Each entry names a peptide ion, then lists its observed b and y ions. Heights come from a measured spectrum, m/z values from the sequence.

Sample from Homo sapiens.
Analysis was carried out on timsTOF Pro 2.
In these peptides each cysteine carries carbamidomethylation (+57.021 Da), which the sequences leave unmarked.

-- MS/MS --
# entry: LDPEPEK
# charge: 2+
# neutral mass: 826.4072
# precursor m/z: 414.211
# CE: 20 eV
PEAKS
	276.155(1592) <y2>
	326.171(1661) <b3>
	373.208(5435) <y3>
	455.214(1844) <b4>
	502.251(10000) <y4>
	681.309(1577) <b6>

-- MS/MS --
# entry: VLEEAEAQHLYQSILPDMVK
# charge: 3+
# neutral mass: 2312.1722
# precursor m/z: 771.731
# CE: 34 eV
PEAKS
	342.202(5474) <b3>
	377.222(5093) <y3>
	471.245(2869) <b4>
	589.301(4150) <y5>
	671.325(3359) <b6>
	702.385(3774) <y6>
	722.387(4341) <y12++>
	749.862(4226) <b13++>
	815.470(1245) <y7>
	821.935(3020) <y14++>
	902.502(4414) <y8>
	921.975(2605) <y16++>
	986.496(2378) <y17++>
	1030.560(3999) <y9>
	1034.506(2905) <b18++>
	1051.017(10000) <y18++>
	1107.559(2642) <y19++>
	1120.563(2905) <b10>
	1193.623(906) <y10>
	1283.627(1622) <b11>
	1306.708(3057) <y11>

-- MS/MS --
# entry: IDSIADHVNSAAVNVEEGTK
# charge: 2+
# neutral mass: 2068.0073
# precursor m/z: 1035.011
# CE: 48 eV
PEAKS
	248.160(10000) <y2>
	434.225(5586) <y4>
	615.298(5537) <b6>
	776.378(5737) <y7>
	851.426(4805) <b8>
	946.484(3235) <y9>
	965.469(2354) <b9>
	1218.596(2646) <y12>
	1506.755(3970) <b15>
	1569.750(3137) <y15>

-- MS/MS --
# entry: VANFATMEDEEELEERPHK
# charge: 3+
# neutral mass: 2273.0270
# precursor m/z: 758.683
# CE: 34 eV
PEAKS
	381.224(5913) <y3>
	432.224(6602) <b4>
	503.261(3398) <b5>
	537.326(5220) <y4>
	666.368(2856) <y5>
	770.350(5615) <y12++>
	795.411(4976) <y6>
	835.870(10000) <y13++>
	886.394(4580) <y14++>
	921.912(4482) <y15++>
	995.447(5024) <y16++>
	995.939(6455) <b17++>
	1037.537(5269) <y8>
	1052.468(6797) <y17++>
	1087.987(3940) <y18++>
	1166.580(4434) <y9>
	1295.623(3350) <y10>

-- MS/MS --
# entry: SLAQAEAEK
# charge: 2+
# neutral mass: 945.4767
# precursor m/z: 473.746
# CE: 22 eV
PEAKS
	201.123(2325) <b2>
	272.160(1942) <b3>
	400.219(2166) <b4>
	476.235(2308) <y4>
	547.272(3328) <y5>
	600.299(1354) <b6>
	675.331(5142) <y6>
	746.368(10000) <y7>
	800.378(2292) <b8>
	859.452(1290) <y8>

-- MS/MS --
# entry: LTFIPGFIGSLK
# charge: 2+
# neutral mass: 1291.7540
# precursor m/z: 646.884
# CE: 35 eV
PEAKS
	362.207(5571) <b3>
	404.250(2810) <y4>
	721.424(2856) <y7>
	818.477(10000) <y8>
	931.561(5571) <y9>
	1078.630(2666) <y10>

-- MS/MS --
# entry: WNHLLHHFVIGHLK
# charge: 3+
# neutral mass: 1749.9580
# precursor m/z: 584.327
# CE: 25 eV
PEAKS
	260.197(2073) <y2>
	301.130(3079) <b2>
	397.256(2622) <y3>
	407.253(6919) <y7++>
	438.188(7593) <b3>
	454.277(2927) <y4>
	469.741(8354) <b7++>
	475.782(5977) <y8++>
	543.275(10000) <b8++>
	544.312(4055) <y9++>
	551.273(2896) <b4>
	567.361(3323) <y5>
	592.809(7378) <b9++>
	600.854(9604) <y10++>
	649.351(5459) <b10++>
	657.396(4084) <y11++>
	664.357(4421) <b5>
	666.430(3599) <y6>
	677.862(4756) <b11++>
	725.925(5518) <y12++>
	746.391(3689) <b12++>
	782.947(5884) <y13++>
	801.415(3721) <b6>
	802.933(3933) <b13++>
	813.498(2103) <y7>
	938.474(1860) <b7>
	1085.543(2744) <b8>

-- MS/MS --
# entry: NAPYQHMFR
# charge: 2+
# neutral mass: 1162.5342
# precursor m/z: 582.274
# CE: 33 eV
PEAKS
	283.140(4119) <b3>
	322.187(9038) <y2>
	453.228(10000) <y3>
	590.287(4707) <y4>
	718.345(5347) <y5>
	881.409(5078) <y6>
	978.461(3584) <y7>
	1049.499(4065) <y8>

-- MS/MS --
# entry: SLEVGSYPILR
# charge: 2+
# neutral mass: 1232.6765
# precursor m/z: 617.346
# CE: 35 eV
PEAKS
	330.166(10000) <b3>
	498.340(1519) <y4>
	661.403(3586) <y5>
	748.435(2742) <y6>
	805.457(6245) <y7>
	904.525(2236) <y8>
	1033.568(2742) <y9>

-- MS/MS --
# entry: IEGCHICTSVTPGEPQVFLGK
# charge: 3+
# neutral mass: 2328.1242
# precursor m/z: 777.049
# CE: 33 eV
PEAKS
	317.218(3547) <y3>
	394.737(7744) <y7++>
	464.287(6343) <y4>
	486.207(6128) <b8++>
	536.295(9463) <y10++>
	579.258(6826) <b10++>
	586.819(4946) <y11++>
	597.245(6128) <b5>
	629.781(10000) <b11++>
	678.308(4839) <b12++>
	691.414(5054) <y6>
	710.329(7041) <b6>
	771.340(5161) <b14++>
	788.466(7148) <y7>
	819.866(3818) <b15++>
	870.360(5537) <b7>
	883.895(4946) <b16++>
	917.509(4463) <y8>
	971.407(4946) <b8>
	974.531(9087) <y9>
	1044.006(5322) <y19++>
	1058.439(1990) <b9>
	1071.583(9033) <y10>
	1157.508(6987) <b10>
	1172.631(3494) <y11>
	1258.555(4785) <b11>

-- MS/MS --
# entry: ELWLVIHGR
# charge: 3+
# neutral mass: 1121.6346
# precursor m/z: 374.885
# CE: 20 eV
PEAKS
	232.140(1757) <y2>
	241.645(1788) <y4++>
	243.134(1649) <b2>
	291.180(3135) <y5++>
	347.722(3384) <y6++>
	369.199(6777) <y3>
	429.213(1153) <b3>
	440.761(7383) <y7++>
	482.283(7939) <y4>
	497.303(2339) <y8++>
	542.297(1346) <b4>
	581.352(10000) <y5>
	694.436(4956) <y6>

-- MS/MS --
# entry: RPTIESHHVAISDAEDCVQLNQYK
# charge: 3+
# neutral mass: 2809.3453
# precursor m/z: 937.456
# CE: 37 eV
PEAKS
	397.214(5762) <y6++>
	438.235(3103) <y3>
	479.746(6948) <b8++>
	529.281(7832) <b9++>
	552.278(1035) <y4>
	564.799(5220) <b10++>
	597.336(10000) <b5>
	621.341(5713) <b11++>
	665.362(6602) <y5>
	722.371(5811) <b13++>
	821.426(4827) <b7>
	822.410(6206) <b15++>
	879.924(4631) <b16++>
	892.489(3301) <y7>
	958.485(4138) <b8>
	1009.473(5518) <b18++>
	1167.546(5913) <y9>
	1367.626(2118) <y11>

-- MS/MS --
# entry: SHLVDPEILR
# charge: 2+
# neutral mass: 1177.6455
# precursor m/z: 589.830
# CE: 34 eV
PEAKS
	627.382(10000) <y5>
	742.409(1390) <y6>
	778.373(6157) <b7>
	841.478(5034) <y7>
	954.562(4900) <y8>
	1004.541(6821) <b9>

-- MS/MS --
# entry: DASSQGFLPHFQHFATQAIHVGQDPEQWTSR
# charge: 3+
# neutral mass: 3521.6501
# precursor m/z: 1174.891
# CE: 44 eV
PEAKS
	693.284(3401) <b7>
	720.337(10000) <y12++>
	903.421(6909) <b9>
	903.432(5566) <y7>
	1018.459(4382) <y8>
	1160.567(3145) <b21++>
	1203.539(2113) <y10>
	1439.666(1340) <y12>